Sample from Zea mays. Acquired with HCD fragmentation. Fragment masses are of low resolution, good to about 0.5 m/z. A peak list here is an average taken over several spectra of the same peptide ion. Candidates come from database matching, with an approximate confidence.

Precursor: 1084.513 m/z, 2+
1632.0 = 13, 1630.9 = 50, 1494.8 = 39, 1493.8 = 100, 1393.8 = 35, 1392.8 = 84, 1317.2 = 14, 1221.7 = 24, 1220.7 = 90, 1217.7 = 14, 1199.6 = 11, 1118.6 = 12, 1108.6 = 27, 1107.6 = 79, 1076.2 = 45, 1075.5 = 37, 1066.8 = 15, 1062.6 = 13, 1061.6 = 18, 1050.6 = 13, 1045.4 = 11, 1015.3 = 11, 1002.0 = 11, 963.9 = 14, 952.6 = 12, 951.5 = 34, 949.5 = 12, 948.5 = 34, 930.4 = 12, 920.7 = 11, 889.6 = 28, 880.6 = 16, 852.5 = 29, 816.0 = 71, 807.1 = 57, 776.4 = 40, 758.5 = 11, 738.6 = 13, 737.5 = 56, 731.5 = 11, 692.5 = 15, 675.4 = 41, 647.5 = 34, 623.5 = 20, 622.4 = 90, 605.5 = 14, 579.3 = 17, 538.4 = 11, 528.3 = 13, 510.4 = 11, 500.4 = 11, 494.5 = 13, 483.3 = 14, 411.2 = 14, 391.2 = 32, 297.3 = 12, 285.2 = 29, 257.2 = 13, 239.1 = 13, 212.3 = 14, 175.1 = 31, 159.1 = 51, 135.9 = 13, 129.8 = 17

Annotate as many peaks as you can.
y1 175.1, y4 494.5, y5 622.4, y6 737.5, y7 852.5, y8 951.5, y9 1050.6, y10 1107.6, y11 1220.7, y13 1392.8, y14 1493.8, y15 1630.9, y15^2 816.0, y16^2 889.6, b3 391.2, b4 538.4, b5 675.4, b6 776.4, b8 948.5, b9 1061.6, b10 1118.6, b11 1217.7, y2-NH3 257.2, y16-H2O^2 880.6, y18-H2O^2 1002.0, b6-H2O 758.5, b8-H2O 930.4, b11-H2O 1199.6, a4 510.4, prec-H2O^2 1075.5, imm W 159.1, y5 M+1 623.5, y6 M+1 738.6, b8 M+1 949.5, y8 M+1 952.6, b9 M+1 1062.6, y10 M+1 1108.6, y11 M+1 1221.7, y13 M+1 1393.8, y14 M+1 1494.8, y15 M+1 1632.0

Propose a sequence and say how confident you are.
FGWFHTGDIGVVDDQGYVR
Conf.: near certain
Not ruled out: n/a

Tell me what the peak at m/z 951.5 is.
The signal at m/z 951.5 is annotated y8: the last 8 residues (VDDQGYVR), charge 1+.